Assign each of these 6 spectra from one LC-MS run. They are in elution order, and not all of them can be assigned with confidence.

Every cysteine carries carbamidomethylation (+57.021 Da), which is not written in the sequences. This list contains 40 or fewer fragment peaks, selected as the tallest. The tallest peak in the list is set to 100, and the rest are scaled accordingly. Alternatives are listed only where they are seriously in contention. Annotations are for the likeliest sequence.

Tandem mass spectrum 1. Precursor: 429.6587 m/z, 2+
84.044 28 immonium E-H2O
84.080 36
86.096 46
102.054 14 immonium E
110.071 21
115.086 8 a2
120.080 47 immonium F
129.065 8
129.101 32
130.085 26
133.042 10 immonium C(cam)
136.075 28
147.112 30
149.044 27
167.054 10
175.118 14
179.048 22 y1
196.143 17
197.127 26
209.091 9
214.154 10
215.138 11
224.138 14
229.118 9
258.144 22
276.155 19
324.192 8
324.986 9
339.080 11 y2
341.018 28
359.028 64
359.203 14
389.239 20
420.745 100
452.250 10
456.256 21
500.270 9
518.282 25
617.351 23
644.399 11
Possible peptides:
1. AAFTECC 35%

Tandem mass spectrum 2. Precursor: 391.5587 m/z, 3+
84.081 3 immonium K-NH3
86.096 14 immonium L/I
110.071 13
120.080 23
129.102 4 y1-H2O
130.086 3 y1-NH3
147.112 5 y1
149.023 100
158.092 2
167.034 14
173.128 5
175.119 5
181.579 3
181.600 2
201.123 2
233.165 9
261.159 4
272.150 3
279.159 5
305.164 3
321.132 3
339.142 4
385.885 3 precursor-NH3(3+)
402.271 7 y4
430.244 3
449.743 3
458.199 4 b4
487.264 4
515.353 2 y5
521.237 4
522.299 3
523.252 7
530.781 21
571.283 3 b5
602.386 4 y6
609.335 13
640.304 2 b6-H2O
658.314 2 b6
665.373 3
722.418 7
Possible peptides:
1. ERN(deam)GLSLAALK 90%
Chemical formula: C50H89N15O17
Stretches of unproven order: E1-G4, A8-L10

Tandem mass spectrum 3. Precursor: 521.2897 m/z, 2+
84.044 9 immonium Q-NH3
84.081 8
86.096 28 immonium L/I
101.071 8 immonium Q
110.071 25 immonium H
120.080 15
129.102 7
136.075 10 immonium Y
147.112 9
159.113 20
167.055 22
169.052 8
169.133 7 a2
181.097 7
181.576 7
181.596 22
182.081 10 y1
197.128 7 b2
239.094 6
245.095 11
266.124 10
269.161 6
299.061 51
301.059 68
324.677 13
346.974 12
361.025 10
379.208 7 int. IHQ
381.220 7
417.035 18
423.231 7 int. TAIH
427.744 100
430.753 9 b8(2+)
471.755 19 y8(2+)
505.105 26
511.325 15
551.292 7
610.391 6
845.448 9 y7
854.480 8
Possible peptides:
1. VPTAIHQLY 65%

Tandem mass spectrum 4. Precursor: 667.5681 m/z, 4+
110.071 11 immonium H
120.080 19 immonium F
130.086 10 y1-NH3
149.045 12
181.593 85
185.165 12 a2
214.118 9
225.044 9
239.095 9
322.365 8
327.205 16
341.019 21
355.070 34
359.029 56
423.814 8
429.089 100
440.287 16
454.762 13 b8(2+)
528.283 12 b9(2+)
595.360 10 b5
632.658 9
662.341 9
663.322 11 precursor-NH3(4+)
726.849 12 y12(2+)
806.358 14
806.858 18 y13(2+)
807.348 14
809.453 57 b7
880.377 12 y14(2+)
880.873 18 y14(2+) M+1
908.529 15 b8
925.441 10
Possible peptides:
1. LVRPEVDVM(ox)CTAFHDN(deam)EETFLK 45%

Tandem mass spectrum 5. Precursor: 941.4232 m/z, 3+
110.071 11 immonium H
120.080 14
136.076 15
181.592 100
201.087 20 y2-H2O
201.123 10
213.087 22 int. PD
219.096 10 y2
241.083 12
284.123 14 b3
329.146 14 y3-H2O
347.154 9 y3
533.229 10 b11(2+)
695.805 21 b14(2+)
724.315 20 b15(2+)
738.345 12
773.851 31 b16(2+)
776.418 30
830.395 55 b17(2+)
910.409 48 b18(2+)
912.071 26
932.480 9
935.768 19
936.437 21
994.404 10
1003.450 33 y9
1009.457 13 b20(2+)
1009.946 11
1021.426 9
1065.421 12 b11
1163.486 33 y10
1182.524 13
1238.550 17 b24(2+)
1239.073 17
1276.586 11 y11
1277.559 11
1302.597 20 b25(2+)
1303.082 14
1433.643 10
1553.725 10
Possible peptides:
1. APDAGGCLHADPDLGVLCPTGCQLQEA 90%
Chemical formula: C116H184N34O42S3
Stretches of unproven order: A1-D3, A4-D11, P12-L14, P19-T20, G21-L24, E26-A27

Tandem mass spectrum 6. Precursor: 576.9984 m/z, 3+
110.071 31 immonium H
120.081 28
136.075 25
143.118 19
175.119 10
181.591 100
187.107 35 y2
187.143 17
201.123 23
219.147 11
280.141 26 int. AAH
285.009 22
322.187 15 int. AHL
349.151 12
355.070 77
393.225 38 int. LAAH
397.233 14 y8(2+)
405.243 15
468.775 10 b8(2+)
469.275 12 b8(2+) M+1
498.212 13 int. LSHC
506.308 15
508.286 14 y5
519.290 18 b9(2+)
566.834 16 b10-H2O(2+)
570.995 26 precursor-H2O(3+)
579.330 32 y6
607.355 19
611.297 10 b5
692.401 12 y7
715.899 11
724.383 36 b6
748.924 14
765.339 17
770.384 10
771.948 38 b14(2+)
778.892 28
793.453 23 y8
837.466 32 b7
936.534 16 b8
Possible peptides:
1. LLSHCLLVTLAAHLPA 99%
Chemical formula: C79H133N21O20S
Stretches of unproven order: L1-C5, A12-L14, P15-A16

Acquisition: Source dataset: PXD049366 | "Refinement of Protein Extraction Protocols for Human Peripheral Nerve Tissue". Sample species: Homo sapiens. Proteins were cut into peptides with trypsin. Acquisition details: instrument Orbitrap Eclipse, fragmentation HCD.